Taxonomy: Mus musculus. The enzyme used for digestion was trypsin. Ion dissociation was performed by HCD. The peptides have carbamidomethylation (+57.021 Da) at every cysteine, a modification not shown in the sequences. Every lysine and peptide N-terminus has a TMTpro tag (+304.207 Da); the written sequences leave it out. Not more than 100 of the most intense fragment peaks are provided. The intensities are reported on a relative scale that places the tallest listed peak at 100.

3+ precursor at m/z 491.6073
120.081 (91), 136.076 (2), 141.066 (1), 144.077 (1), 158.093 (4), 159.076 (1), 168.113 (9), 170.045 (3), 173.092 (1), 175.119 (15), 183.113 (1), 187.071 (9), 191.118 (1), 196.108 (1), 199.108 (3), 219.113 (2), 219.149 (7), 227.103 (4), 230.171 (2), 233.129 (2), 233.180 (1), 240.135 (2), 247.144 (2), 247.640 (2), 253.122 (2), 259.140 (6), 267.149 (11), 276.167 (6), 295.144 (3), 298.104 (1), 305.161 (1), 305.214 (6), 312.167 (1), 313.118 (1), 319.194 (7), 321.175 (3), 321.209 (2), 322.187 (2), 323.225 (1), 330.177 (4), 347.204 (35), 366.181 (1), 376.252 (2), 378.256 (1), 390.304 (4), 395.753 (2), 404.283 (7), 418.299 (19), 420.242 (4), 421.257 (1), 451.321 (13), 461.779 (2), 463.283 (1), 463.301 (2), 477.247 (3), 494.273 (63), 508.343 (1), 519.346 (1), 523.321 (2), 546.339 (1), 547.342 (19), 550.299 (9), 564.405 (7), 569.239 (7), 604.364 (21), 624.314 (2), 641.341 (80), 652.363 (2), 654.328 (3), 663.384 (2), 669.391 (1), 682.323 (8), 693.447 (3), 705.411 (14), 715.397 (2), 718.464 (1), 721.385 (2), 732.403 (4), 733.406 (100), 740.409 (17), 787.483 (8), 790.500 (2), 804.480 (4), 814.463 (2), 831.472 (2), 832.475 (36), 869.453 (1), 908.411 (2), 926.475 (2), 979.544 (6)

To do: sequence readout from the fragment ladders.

Precursor record: m/z 491.6073 | charge 3+ | neutral mass 1471.800 Da.

y series (read from the C-terminus; start 19.018, water plus a proton):
y1 175.119: +156.101 = R
y2 276.167: +101.048 = T
y3 347.204: +71.037 = A
y4 494.273: +147.069 = F
y5 641.341: +147.068 = F
y6 740.409: +99.068 = V
y7 869.453: +129.044 = E
y8 926.475: +57.022 = G
Taking the last y ion from MH+ leaves 546.33 = a gap (could be E + L/I, after taking off the terminal +304.21, in either order)

b-ion series, N-terminus onward, starting at 1.007 (a proton):
b1 418.299: +417.292 = L/I with the terminal +304.21
b2 547.342: +129.043 = E
b3 604.364: +57.022 = G
b4 733.406: +129.042 = E
b5 832.475: +99.069 = V
b6 979.544: +147.069 = F

The peptide that matches is LEGEVFFATR, with a calculated mass of 1471.800 Da. Note that the steps do not separate L from I.

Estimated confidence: near certain
Matched peaks: y1 175.12, y2 276.17, y3 347.20, y4 494.27, y4^2 247.64, y5 641.34, y5^2 321.18, y6 740.41, y7 869.45, y8 926.48, b1 418.30, b2 547.34, b3 604.36, b4 733.41, b5 832.48, b6 979.54, y1-NH3 158.09, y2-NH3 259.14, y3-NH3 330.18, y4-NH3 477.25, y5-NH3 624.31, y5-H2O^2 312.17, b4-H2O 715.40, b5-H2O 814.46, a1 390.30, a2 519.35, a4 705.41, a5 804.48, internal-EG-CO 159.08, internal-AT 173.09, internal-EG 187.07, internal-FA-CO 191.12, internal-FA 219.11, internal-VF-CO 219.15, internal-VF 247.14, internal-FF-CO 267.15, internal-FF 295.14, internal-FFA 366.18, imm. F 120.08, tag ion 305.21